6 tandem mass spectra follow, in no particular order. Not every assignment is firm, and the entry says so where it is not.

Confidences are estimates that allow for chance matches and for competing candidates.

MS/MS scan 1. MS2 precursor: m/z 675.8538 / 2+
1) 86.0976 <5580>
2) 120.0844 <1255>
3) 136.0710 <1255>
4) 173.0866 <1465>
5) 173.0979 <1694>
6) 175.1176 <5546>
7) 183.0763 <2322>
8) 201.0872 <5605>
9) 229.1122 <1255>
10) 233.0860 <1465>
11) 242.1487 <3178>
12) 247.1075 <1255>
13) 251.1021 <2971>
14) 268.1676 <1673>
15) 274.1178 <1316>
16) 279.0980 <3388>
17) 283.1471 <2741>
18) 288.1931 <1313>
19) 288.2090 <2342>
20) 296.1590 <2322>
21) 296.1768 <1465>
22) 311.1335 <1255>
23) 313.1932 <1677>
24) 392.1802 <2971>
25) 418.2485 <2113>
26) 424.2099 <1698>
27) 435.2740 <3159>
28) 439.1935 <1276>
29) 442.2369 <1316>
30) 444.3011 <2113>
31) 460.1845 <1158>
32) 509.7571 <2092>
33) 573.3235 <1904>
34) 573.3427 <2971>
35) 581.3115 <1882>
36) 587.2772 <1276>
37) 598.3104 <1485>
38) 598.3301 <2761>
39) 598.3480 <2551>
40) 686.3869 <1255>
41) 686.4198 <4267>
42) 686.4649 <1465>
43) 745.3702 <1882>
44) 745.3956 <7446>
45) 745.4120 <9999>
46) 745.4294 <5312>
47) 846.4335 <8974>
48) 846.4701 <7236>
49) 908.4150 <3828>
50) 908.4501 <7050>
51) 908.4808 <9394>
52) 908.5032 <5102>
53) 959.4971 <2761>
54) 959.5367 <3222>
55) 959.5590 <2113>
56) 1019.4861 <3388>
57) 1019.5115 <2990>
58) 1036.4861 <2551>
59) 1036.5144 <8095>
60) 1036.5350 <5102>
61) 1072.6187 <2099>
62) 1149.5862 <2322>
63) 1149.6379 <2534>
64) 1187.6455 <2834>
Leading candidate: YDLLC[Carbamidomethyl]LEGLVR
Certainty: 99%
Next best: none
Modified residues: carbamidomethylation on C5 | Molecular formula: C60H99N15O18S | Bond coverage: 7 of 10
Fragment ions: imm L/I at 86.10, y1 at 175.12, a2 at 251.10, b2 at 279.10, b3 at 392.18, y4 at 444.30, int C[Carbamidomethyl]LEG at 460.18, y5 at 573.34, y6 at 686.42, y8 at 959.54, y9 at 1072.62, y10 at 1187.65

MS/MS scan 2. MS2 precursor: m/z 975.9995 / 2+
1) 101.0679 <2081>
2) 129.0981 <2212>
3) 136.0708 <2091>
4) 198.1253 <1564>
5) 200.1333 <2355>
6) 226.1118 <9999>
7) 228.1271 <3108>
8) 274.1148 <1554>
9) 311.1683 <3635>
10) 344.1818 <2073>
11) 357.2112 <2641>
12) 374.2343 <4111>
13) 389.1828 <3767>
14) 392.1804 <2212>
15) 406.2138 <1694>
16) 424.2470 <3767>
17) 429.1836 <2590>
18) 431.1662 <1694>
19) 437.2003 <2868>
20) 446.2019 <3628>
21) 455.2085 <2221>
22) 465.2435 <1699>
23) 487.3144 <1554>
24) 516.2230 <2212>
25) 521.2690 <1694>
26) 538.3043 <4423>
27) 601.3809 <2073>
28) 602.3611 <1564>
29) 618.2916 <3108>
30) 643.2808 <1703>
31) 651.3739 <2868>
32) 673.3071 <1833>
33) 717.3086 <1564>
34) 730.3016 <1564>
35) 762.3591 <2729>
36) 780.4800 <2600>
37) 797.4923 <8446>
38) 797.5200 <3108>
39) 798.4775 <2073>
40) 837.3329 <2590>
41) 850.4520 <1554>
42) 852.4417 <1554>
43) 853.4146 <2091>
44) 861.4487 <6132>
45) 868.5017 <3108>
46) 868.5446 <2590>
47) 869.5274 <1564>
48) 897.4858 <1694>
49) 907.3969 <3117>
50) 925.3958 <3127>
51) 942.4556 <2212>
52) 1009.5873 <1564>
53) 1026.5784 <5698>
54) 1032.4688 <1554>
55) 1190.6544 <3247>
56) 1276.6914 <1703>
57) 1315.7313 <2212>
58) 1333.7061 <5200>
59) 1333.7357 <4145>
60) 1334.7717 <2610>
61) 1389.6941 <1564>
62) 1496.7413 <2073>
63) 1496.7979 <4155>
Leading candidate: TGAPQYGSYGTAPVNLNIK
Certainty: 90%
Next best: none
Modified residues: none | Molecular formula: C87H135N23O28 | Bond coverage: 8 of 18
Fragment ions: int PVN at 311.17, y3-NH3 at 357.21, y3 at 374.23, int PQY at 389.18, int PQYG at 446.20, y4 at 487.31, b6 at 618.29, y7 at 797.49, y16-H2O++ at 852.44, y16++ at 861.45, b9-H2O at 907.40, b9 at 925.40, y10-NH3 at 1009.59, y10 at 1026.58, y12 at 1276.69, y13 at 1333.71, y14 at 1496.80

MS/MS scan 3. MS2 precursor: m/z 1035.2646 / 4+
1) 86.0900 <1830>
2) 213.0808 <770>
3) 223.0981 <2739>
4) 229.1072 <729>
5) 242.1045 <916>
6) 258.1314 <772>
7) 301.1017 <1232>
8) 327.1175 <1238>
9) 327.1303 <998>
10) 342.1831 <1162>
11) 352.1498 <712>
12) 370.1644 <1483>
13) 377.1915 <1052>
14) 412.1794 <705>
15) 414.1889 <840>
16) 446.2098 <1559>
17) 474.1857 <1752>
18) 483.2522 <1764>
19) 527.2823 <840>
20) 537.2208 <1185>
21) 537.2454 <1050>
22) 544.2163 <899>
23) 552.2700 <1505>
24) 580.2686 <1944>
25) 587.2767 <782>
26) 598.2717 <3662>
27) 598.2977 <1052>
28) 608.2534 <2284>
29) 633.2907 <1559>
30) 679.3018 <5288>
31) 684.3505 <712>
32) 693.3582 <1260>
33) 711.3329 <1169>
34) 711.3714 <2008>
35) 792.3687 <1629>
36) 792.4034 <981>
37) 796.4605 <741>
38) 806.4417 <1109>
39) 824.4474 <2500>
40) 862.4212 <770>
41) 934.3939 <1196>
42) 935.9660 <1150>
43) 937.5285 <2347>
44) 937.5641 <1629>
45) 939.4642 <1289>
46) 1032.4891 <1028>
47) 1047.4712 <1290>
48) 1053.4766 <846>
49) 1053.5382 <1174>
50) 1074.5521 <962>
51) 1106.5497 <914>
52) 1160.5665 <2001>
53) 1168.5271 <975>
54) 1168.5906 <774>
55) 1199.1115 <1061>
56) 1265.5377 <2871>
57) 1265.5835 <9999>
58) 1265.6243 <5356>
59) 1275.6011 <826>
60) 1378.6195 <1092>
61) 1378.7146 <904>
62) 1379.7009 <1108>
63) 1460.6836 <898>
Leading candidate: SYPGSQLDILIDQGKDDQFLLDGQLLPDNFIAAC[Carbamidomethyl]TEK
Certainty: 60%
Next best: none of these (prob. 40%)
Fragment ions: int PDN at 327.13, y11++ at 633.29, y6 at 679.30, y7 at 792.40, y8 at 939.46, b10 at 1074.55, y10 at 1168.53, y11 at 1265.58

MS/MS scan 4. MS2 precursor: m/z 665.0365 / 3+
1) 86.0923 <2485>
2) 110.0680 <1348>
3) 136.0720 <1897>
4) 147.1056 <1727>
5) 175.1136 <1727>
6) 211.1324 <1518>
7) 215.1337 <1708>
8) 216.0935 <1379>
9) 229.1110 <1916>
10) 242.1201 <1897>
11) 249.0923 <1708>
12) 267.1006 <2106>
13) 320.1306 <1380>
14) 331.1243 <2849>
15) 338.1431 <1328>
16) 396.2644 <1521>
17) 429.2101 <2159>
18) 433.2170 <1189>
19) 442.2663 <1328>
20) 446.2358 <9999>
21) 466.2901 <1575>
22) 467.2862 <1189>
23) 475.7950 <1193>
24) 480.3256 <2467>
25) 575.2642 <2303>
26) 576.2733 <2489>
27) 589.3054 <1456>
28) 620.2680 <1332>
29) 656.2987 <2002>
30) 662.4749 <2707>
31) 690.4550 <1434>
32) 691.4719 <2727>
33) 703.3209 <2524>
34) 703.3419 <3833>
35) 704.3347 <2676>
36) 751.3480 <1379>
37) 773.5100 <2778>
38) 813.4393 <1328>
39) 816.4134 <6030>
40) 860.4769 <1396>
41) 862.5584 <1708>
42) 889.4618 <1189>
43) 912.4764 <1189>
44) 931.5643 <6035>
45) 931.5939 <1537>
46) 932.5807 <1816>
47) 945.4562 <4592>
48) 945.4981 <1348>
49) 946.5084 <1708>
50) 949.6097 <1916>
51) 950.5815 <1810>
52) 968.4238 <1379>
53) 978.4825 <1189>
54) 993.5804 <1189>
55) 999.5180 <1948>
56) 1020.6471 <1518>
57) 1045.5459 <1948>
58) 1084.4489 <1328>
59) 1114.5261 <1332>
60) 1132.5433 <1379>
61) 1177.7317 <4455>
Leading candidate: LRPIPITASVEIQEPSSR
Certainty: 90%
Next best: none
Modified residues: none | Molecular formula: C87H149N25O28 | Bond coverage: 8 of 17
Fragment ions: b7++ at 396.26, y4-NH3 at 429.21, y4 at 446.24, b9-H2O++ at 466.29, b4 at 480.33, b6 at 690.46, y6 at 703.34, b7-H2O at 773.51, y7 at 816.41, b8 at 862.56, b9-H2O at 931.56, y8 at 945.46, y10-NH3 at 1114.53

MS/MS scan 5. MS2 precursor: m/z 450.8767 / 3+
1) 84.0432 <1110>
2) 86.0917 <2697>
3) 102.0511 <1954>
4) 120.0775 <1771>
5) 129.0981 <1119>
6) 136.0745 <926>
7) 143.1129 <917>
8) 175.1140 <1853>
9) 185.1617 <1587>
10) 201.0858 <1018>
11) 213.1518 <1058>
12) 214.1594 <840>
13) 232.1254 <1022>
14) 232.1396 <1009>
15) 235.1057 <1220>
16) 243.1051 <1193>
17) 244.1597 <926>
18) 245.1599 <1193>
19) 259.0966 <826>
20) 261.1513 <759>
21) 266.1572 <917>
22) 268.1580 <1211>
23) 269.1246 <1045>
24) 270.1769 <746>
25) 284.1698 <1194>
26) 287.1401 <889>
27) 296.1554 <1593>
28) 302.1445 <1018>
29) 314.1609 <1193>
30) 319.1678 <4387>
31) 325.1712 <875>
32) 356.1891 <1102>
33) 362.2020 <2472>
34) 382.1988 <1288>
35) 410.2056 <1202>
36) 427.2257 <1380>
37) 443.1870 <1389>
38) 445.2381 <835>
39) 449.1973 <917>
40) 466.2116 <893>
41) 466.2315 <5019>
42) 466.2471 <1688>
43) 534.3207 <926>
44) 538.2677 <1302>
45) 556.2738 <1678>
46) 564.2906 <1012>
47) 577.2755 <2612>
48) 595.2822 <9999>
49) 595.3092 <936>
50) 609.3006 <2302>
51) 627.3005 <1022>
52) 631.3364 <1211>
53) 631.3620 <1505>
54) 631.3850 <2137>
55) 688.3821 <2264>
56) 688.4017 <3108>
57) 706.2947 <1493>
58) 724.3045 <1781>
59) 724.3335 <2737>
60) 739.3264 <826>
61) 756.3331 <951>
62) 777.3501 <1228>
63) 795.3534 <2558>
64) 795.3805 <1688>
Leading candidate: EALGGQAEEFSGR
Certainty: 99%
Next best: none
Modified residues: none | Molecular formula: C56H87N17O22 | Bond coverage: 7 of 12
Fragment ions: imm E-H2O at 84.04, b2 at 201.09, y2 at 232.14, b3-H2O at 296.16, y3-NH3 at 302.14, y3 at 319.17, int LGGQ at 356.19, b5-H2O at 410.21, y4 at 466.25, b6-H2O at 538.27, b6 at 556.27, y5-H2O at 577.28, y5 at 595.28, b7-H2O at 609.30, b7 at 627.30, y6 at 724.33, b8-NH3 at 739.33, y7-H2O at 777.35, y7 at 795.35

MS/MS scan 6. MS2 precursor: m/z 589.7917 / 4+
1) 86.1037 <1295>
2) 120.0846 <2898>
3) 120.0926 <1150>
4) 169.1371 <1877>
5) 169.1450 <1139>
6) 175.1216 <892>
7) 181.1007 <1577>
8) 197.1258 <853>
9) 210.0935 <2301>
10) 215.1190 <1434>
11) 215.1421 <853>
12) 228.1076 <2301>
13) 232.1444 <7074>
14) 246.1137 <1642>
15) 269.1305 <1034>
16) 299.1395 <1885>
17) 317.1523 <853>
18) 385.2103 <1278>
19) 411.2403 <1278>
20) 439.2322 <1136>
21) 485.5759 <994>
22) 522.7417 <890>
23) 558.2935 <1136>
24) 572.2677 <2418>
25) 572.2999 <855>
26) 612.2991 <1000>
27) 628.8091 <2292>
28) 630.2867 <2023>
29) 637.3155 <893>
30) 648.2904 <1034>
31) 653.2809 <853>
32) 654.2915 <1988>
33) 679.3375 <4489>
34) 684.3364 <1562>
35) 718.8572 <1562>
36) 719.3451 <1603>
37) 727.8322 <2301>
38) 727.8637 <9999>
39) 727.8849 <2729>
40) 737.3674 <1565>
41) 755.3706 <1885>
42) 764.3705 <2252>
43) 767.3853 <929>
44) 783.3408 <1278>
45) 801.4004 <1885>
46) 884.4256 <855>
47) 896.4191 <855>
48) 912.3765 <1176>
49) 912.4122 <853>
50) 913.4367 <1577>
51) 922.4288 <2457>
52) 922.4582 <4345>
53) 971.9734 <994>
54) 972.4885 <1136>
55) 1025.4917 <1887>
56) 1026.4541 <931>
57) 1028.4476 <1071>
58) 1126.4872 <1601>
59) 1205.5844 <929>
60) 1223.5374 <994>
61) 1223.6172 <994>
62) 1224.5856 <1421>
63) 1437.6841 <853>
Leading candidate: GSTAPVGGGAFPTIVEREPWDGR
Certainty: 90%
Next best: none
Modified residues: none | Molecular formula: C104H158N30O33 | Bond coverage: 9 of 22
Fragment ions: y1 at 175.12, int PV at 197.13, y2 at 232.14, b4-H2O at 299.14, y12+++ at 485.58, y8++ at 522.74, y14+++ at 558.29, y5-H2O at 612.30, y11++ at 679.34, b9 at 684.34, y12-H2O++ at 718.86, y12++ at 727.86, b10-H2O at 737.37, b10 at 755.37, y13++ at 801.40, b11-H2O at 884.43, y17-H2O++ at 913.44, y17++ at 922.46, y18++ at 971.97, y12-NH3 at 1437.68

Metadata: The specimen is from Homo sapiens. Deep one-shot shotgun proteome profiling of a human induced pluripotent stem cell line using a two-meter monolithic silica C18 capillary column without prefractionation. Measurements were done in triplicate to build a customized protein database; there are no experimental groups. Proteins were digested with trypsin. Acquisition instrument: TripleTOF 5600.